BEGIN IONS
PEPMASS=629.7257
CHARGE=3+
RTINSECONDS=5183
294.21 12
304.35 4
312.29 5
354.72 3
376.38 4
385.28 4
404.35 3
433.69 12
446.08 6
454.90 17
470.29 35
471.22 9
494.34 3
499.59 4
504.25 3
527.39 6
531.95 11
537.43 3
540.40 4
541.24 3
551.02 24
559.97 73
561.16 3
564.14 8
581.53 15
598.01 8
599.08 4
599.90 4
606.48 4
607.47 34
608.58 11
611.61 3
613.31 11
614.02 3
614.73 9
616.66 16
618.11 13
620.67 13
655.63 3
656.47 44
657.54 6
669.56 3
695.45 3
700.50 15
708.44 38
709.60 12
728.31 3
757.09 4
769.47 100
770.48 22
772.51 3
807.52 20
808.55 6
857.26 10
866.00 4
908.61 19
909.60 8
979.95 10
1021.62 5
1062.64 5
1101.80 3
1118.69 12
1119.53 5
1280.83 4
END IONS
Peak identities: y5^2 304.35, y6^2 354.72, y7^2 404.35, y8^2 454.90, y4 470.29, y4 isotope 471.22, b3 527.39, b8-H2O^2 531.95, y10-H2O^2 551.02, y10^2 559.97, b9-H2O^2 581.53, y5 607.47, y5 isotope 608.58, y11^2 616.66, b4 656.47, b4 isotope 657.54, b11-H2O^2 700.50, y6 708.44, b5 769.47, b5 isotope 770.48, y7 807.52, y7 isotope 808.55, b14^2 857.26, y8 908.61, y8 isotope 909.60, y9 1021.62, y10 1118.69, y10 isotope 1119.53, b10 1280.83
Top candidate: [+229.1629]-ALLEIPLTVTHPVVR
P(correct): 99%
Competing matches: n/a
PTMs: a TMT 6/10/11-plex tag on the N-terminus
Molecular formula: C85[13C]4H152N21[15N]O22
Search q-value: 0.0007
Protein's organism: Homo sapiens
Precursor neutral mass: 1886.155 Da
Peptide ends: one end was not made by the enzyme
Order taken from the database: A1-L3, P12-V14

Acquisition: The sample is from Homo sapiens. Sample conditions: material: bronchoalveolar lavage fluid supernatant; mixed groups: active TB pretreatment and end of treatment in one TMT set; extract: albumin and IgG depleted, C18 StageTip fractionated peptides; fraction: fraction 7. The peptides result from digestion with trypsin. Fragmentation by CID; spectra measured on Orbitrap Fusion Lumos. Fragments were measured at unit resolution, so match them within 0.5 m/z.